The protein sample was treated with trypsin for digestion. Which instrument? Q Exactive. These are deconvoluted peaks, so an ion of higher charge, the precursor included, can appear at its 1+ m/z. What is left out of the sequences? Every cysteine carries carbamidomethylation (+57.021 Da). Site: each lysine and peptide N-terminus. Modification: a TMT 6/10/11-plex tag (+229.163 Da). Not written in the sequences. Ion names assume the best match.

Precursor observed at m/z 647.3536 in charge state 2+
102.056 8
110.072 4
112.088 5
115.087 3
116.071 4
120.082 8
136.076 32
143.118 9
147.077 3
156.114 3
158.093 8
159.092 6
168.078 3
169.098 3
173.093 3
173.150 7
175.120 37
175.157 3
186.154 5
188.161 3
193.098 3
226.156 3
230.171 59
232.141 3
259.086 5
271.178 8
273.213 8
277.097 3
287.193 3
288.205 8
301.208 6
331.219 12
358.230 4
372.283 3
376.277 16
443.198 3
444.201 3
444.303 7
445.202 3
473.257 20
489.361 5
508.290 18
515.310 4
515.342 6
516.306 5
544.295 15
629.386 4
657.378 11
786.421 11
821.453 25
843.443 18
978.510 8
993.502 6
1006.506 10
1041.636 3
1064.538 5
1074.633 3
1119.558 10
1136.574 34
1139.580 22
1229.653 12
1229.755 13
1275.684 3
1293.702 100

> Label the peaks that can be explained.
y1+ at 175.120, y2+ at 288.205, y4+ at 508.290, y7+ at 821.453, y9+ at 993.502, b1+ at 301.208, b2+ at 358.230, b3+ at 473.257, b4+ at 544.295, b5+ at 657.378, b6+ at 786.421, b7+ at 843.443, b8+ at 1006.506, y1-NH3+ at 158.093, y2-NH3+ at 271.178, a1+ at 273.213, a5+ at 629.386, a8+ at 978.510, parent+ at 1293.702, imm E at 102.056, imm R-NH3 at 112.088, imm Y at 136.076, tag ion at 230.171

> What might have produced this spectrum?
* AGDAIEGYIR: 99%

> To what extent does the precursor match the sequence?
Using the theoretical m/z of 647.3537, one obtains an error of -0.1 ppm.

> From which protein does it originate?
Potassium binding protein Kbp (lysM, Q0KCT9), residues 43 to 52.